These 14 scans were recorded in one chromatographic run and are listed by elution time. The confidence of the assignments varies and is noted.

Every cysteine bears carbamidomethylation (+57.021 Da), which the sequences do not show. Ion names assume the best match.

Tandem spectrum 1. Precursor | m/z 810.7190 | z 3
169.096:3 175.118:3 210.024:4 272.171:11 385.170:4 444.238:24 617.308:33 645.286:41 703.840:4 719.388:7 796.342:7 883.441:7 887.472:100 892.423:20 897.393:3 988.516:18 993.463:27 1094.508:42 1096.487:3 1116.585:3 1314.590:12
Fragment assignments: {"175.118": "y_1 +R", "272.171": "y_2 +P", "719.388": "y_6", "887.472": "y_8 +PA", "444.238": "y_8^2+", "988.516": "y_9 +T", "1116.585": "y_10 +Q", "892.423": "y_16^2+", "169.096": "b_2 +AP", "385.170": "b_4 +ES", "645.286": "b_6 +PY", "1096.487": "b_10"}
Proposed peptide: APESPYPPEQSEQTPATQFAPR at M+2, 0.90

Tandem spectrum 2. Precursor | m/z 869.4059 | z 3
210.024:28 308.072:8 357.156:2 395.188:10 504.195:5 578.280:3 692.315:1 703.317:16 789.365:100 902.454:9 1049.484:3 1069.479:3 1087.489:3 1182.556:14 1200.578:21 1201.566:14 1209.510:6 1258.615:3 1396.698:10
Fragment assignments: {"578.280": "y_5", "692.315": "y_6 +N", "789.365": "y_7 +P", "395.188": "y_7^2+", "902.454": "y_8 +I", "1049.484": "y_9 +M(ox)", "1209.510": "y_10 +C", "703.317": "y_12^2+ +PV", "1087.489": "b_10", "1200.578": "b_11 +L", "1396.698": "b_13 +PV", "1069.479": "b_10-H2O", "1182.556": "b_11-H2O", "308.072": "internal CM(ox)", "504.195": "internal PVCM(ox)"}
Proposed peptide: IMDYPTHAASLPVCM(ox)IPNCAATR at M+1, 0.90

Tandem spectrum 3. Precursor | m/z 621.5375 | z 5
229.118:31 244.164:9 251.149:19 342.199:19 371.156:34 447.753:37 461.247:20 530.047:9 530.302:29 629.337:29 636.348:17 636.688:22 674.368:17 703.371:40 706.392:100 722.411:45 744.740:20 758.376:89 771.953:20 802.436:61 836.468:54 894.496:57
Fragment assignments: {"244.164": "y_2 +PK", "894.496": "y_9", "447.753": "y_9^2+", "636.348": "y_18^3+", "706.392": "y_20^3+ +PI", "744.740": "y_21^3+ +D", "461.247": "b_5", "629.337": "b_7 +PA", "758.376": "b_8 +E", "229.118": "internal ID", "636.688": "y_18^3+ iso1"}
Proposed peptide: GKGFAPAEIDPIGYHAITKLEPADKPAAPK at M+1, 0.90

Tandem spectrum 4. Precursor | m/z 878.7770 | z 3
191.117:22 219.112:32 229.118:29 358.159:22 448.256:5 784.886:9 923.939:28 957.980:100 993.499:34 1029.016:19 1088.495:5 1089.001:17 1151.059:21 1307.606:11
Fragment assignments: {"957.980": "y_19^2+", "993.499": "y_20^2+ +A", "1029.016": "y_21^2+ +A", "1151.059": "y_23^2+ +DE", "219.112": "b_2 +AF", "191.117": "a_2", "229.118": "internal LD", "358.159": "internal LDE"}
Proposed peptide: AFLDEAAPLAAGSHVDSTGYRIEGGK at M+2, 0.45 / AFLDEAAPLAAGSHVDSTGYRIDAGK at M+2, 0.15
More than one sequence is compatible with the scan.

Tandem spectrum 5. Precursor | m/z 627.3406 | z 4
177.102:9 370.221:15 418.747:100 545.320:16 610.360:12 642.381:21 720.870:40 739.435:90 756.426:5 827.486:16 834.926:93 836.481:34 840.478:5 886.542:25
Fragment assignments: {"739.435": "y_7", "370.221": "y_7^2+", "836.481": "y_8 +P", "418.747": "y_8^2+", "545.320": "b_5", "642.381": "b_6 +P", "827.486": "b_8 +GK", "720.870": "b_14^2+", "834.926": "b_16^2+ +LD"}
Proposed peptide: AGIFRPGKPALCGDLDPPGPLLDK at M+2, 0.90

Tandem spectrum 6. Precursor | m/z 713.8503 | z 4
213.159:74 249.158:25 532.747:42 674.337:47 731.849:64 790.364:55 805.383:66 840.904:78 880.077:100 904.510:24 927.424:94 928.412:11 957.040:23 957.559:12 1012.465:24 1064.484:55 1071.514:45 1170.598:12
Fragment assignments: {"790.364": "y_7", "927.424": "y_8 +H", "1064.484": "y_9 +H", "532.747": "y_9^2+", "674.337": "y_12^2+ +AVI", "731.849": "y_13^2+ +D", "805.383": "y_14^2+ +F", "840.904": "y_15^2+ +A", "1012.465": "y_18^2+ +DEV", "880.077": "y_23^3+", "213.159": "b_2 +LV", "1071.514": "b_9"}
Proposed peptide: LVADWNKDEVAFDAVIHHGDSDQLR at M+2, 0.80 / LVADWQKDDVAFDAVIHHGDSDQLR at M+2, 0.10
More than one sequence is compatible with the scan.

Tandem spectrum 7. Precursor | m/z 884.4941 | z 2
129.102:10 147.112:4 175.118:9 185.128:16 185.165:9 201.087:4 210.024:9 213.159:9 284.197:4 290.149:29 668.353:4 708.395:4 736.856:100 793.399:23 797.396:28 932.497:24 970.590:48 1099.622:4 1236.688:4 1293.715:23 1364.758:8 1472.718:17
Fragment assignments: {"147.112": "y_1 +K", "970.590": "y_10", "1099.622": "y_11 +E", "1236.688": "y_12 +H", "1293.715": "y_13 +G", "1364.758": "y_14 +A", "290.149": "b_3 +FAA", "668.353": "b_7", "797.396": "b_8 +E", "129.102": "y_1-H2O"}
Proposed peptide: FAALAGHEPLTSLAGALK at M+1, 0.75 / FAALAGHEPLTTLAGGLK at M+1, 0.10
More than one sequence is compatible with the scan.

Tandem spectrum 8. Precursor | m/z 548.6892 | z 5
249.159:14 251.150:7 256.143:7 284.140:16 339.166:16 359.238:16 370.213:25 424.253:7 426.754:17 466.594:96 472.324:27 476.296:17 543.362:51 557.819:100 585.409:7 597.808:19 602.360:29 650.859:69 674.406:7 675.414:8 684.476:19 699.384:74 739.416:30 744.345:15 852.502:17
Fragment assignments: {"359.238": "y_3 +LAR", "602.360": "y_5 +KD", "739.416": "y_6 +H", "370.213": "y_6^2+", "852.502": "y_7 +L", "426.754": "y_7^2+", "557.819": "y_9^2+ +YV", "650.859": "y_10^2+ +W", "699.384": "y_11^2+ +P", "466.594": "y_11^3+", "339.166": "b_4-NH3", "597.808": "b_13-H2O^2+", "251.150": "internal LH", "256.143": "internal PW-CO", "284.140": "internal PW"}
Proposed peptide: QGLGIGGLKDASDEPWYVLHKDLAR at M+1, 0.80 / Q(deam)GLGIGGLKDASDEPWYVLHKDLAR, 0.10
The 1 Da shift has two readings: isotope or deamidation.

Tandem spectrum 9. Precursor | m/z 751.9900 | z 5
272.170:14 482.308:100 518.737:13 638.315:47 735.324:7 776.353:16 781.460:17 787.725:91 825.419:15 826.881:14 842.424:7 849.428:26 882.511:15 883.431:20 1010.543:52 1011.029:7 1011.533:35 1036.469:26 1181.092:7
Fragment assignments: {"272.170": "y_2 +PR", "482.308": "y_4 +PI", "781.460": "y_7 +DAL", "882.511": "y_8 +T", "1010.543": "y_9 +Q", "1181.092": "b_21^2+", "787.725": "b_21^3+", "825.419": "b_22^3+ +I"}
Proposed peptide: EAFRLAEEEKPGAVHLELPEDIAAEQTDALPIPR at M+1, 0.55

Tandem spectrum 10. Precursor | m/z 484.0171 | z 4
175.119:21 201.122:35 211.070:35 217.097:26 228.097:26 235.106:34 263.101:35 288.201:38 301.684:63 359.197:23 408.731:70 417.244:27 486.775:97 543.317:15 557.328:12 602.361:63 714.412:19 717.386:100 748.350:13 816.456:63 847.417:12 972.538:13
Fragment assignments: {"175.119": "y_1 +R", "288.201": "y_2 +I", "417.244": "y_3 +E", "602.361": "y_5 +GK", "301.684": "y_5^2+", "717.386": "y_6 +D", "359.197": "y_6^2+", "816.456": "y_7 +V", "408.731": "y_7^2+", "972.538": "y_9 +GV", "486.775": "y_9^2+", "543.317": "y_10^2+ +L", "714.412": "y_13^2+ +KDV", "263.101": "b_2 +FD", "748.350": "b_6", "847.417": "b_7 +V", "235.106": "a_2"}
Proposed peptide: FDIEKDVLGVVDGKEIR at M+1, 0.99

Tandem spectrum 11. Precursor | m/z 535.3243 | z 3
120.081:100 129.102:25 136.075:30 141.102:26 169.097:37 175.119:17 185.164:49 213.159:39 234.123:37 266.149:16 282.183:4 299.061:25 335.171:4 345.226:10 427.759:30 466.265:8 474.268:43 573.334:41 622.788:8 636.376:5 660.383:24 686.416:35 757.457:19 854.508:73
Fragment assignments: {"175.119": "y_1 +R", "345.226": "y_3 +AV", "474.268": "y_4 +E", "573.334": "y_5 +V", "686.416": "y_6 +L", "757.457": "y_7 +A", "854.508": "y_8 +P", "427.759": "y_8^2+", "660.383": "y_13^2+", "213.159": "b_2 +VL", "636.376": "b_7", "185.164": "a_2", "141.102": "internal AP-CO", "169.097": "internal AP", "266.149": "internal APP", "282.183": "internal LAP", "466.265": "internal PPASL"}
Proposed peptide: VLAPPASLPALVEAVR at M+1, 0.99

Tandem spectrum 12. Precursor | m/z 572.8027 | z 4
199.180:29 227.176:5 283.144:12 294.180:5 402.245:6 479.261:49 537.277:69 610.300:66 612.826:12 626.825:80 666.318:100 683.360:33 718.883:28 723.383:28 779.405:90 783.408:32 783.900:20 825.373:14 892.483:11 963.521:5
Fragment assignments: {"294.180": "y_2 +FK", "479.261": "y_4 +AN", "610.300": "y_5 +M", "723.383": "y_6 +L", "227.176": "b_2 +LL", "626.825": "b_12^2+", "683.360": "b_13^2+ +I", "718.883": "b_14^2+ +A", "783.408": "b_15^2+ +E", "199.180": "a_2"}
Proposed peptide: LLFDLHGRN(deam)GGAIAELMANFK, 0.75

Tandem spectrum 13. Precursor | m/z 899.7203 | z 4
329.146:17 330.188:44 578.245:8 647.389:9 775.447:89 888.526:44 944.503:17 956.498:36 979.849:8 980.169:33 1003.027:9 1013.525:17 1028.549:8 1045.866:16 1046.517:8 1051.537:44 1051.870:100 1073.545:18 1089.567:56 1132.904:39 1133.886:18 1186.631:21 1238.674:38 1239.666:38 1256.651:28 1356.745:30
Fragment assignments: {"944.503": "y_9", "1073.545": "y_10 +E", "1186.631": "y_11 +L", "1356.745": "y_13 +AV", "979.849": "y_28^3+", "1051.537": "y_30^3+ +NT", "1132.904": "y_32^3+ +ML", "330.188": "b_3 +VVM", "956.498": "b_9", "1013.525": "b_10 +G", "1051.870": "y_30^3+ iso1"}
Proposed peptide: VVMLNTAVQGATHGFLQDDQLAVLEAALKEAGER at M+1, 0.85

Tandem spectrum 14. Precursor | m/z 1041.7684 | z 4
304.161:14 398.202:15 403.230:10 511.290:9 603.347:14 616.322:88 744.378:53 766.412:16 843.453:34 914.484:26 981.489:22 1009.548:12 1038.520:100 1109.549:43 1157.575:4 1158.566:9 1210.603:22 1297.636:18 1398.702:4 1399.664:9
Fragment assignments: {"304.161": "y_2 +ER", "403.230": "y_3 +V", "603.347": "y_5 +SL", "766.412": "y_6 +Y", "981.489": "y_8 +SQ", "1038.520": "y_9 +G", "1109.549": "y_10 +A", "1210.603": "y_11 +T", "1297.636": "y_12 +S", "398.202": "b_4-H2O", "511.290": "b_5-H2O"}
Proposed peptide: NISTIAELADQTAEQAQHSALLSEELTSTAGSQYSLVER at M+2, 0.85

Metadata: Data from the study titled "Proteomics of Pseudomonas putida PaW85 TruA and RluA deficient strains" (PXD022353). Sample source (organism): Pseudomonas putida KT2440. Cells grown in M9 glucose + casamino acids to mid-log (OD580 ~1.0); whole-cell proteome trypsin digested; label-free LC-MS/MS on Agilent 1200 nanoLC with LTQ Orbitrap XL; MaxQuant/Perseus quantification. The digest was prepared with trypsin. Instrument of acquisition: LTQ Orbitrap XL.